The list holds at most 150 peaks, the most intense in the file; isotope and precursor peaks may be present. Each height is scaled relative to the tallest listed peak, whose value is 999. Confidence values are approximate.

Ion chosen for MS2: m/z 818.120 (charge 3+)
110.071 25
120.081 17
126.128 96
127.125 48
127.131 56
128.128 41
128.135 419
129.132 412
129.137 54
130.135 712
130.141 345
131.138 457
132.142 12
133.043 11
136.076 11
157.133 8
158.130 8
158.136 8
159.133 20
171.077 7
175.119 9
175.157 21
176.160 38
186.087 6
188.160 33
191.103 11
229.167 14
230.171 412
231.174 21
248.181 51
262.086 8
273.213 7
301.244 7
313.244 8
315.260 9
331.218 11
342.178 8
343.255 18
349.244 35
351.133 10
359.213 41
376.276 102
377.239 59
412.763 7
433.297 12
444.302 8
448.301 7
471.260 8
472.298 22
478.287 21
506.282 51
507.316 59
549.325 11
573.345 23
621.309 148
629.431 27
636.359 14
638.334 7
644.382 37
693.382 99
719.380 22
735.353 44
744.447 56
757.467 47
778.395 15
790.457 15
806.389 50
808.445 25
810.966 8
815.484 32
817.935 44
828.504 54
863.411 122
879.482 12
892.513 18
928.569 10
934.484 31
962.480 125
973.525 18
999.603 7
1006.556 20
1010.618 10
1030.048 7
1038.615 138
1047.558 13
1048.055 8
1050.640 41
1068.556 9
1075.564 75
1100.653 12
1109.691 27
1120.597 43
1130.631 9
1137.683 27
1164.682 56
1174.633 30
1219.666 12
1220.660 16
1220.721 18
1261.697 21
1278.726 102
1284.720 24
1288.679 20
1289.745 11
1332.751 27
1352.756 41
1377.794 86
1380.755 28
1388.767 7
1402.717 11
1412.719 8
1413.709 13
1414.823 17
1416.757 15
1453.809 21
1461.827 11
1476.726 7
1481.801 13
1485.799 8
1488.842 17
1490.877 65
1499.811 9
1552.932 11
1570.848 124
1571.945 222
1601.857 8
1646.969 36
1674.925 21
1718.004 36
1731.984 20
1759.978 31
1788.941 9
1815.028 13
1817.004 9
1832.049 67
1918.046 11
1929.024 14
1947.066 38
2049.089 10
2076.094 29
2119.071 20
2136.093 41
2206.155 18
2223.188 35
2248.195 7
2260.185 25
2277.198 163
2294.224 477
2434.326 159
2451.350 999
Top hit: (tmt)-FEDNAGVIVNNK(tmt)GEMK(tmt)
Probability correct: 0.99
Bonds covered: 15 of 15 | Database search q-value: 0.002 | From protein: Large ribosomal subunit protein uL14 (RPL23, P62829) | Taxon: Homo sapiens | Order not shown by the fragments: none
Identified fragments:
376.276,y1
507.316,y2
636.359,y3
693.382,y4
1050.640,y5
1164.682,y6
1278.726,y7
1377.794,y8
1490.877,y9
1646.969,y11
1718.004,y12
1832.049,y13
1947.066,y14
377.239,b1
506.282,b2
621.309,b3
735.353,b4
806.389,b5
863.411,b6
962.480,b7
1075.564,b8
1174.633,b9
1288.679,b10
1402.717,b11
1759.978,b12
1817.004,b13
973.525,b14^2+
1261.697,y7-17
1571.945,y10-18
1815.028,y13-17
1929.024,b14-17
1030.048,b15-18^2+
349.244,a1
478.287,a2
778.395,a5
934.484,a7
1731.984,a12
342.178,internal NAGV
120.081,Imm-F
230.171,tag ion
126.128,reporter
127.125,reporter
127.131,reporter
128.128,reporter
128.135,reporter
129.132,reporter
129.137,reporter
130.135,reporter
130.141,reporter
131.138,reporter
132.142,reporter 13C
231.174,tag ion 13C

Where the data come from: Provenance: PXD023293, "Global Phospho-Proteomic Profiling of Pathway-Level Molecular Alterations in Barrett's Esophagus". The material is from Homo sapiens. Digestion of the proteins employed trypsin. The mass spectrometer was Q Exactive HF-X. The software merged each recognised isotope cluster into one peak at charge 1.